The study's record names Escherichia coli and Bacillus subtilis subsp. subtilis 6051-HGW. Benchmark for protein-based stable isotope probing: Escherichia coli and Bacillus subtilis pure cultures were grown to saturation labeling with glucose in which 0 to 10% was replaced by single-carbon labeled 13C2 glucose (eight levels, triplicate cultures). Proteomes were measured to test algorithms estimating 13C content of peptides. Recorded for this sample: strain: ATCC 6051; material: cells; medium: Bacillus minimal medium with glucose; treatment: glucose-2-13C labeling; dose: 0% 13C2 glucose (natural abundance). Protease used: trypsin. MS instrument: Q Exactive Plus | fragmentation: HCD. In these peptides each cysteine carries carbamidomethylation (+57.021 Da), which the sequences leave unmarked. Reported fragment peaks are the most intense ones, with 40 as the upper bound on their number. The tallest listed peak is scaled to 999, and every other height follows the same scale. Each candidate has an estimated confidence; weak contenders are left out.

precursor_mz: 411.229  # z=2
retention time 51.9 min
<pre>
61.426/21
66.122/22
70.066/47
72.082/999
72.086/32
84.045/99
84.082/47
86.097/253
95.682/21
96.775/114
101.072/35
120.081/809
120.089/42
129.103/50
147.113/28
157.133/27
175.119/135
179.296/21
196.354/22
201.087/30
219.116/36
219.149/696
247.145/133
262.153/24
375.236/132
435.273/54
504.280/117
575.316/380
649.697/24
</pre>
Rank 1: VFAEISR [very high]
PTMs: none | Molecular formula: C37H60N10O11 | Matched intensity: 86% | Bonds covered: 5 of 6 | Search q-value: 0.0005 | From protein: Glutamate-1-semialdehyde 2,1-aminomutase (hemL, P30949) | Residues: 423-429 | Taxon: Bacillus subtilis | Precursor neutral mass: 820.443 Da | Order taken from the database: V1-F2
Peak assignments: 175.12 y1+, 262.15 y2+, 375.24 y3+, 504.28 y4+, 575.32 y5+, 247.15 b2+, 219.15 a2+, 201.09 internal AE, 72.08 imm. V, 84.05 imm. E-H2O, 86.10 imm. L/I, 120.08 imm. F